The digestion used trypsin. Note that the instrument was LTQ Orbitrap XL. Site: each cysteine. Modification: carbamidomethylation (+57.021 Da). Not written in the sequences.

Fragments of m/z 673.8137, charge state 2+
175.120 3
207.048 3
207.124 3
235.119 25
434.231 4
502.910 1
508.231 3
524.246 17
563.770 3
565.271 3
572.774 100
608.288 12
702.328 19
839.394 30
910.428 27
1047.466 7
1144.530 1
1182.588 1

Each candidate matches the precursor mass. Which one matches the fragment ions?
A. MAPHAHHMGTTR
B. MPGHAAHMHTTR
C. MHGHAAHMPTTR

A fits best. Matched b and y ions stand at 11 for A, 2 for B and 2 for C.

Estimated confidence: 0.99
Peak annotations: 175.120 = y1; 207.124 = internal PH-CO; 235.119 = internal PH; 434.231 = y4; 508.231 = b5; 524.246 = y9²⁺; 563.770 = y10-H2O²⁺; 565.271 = y5; 572.774 = y10²⁺; 608.288 = y11²⁺; 702.328 = y6; 839.394 = y7; 910.428 = y8; 1047.466 = y9; 1144.530 = y10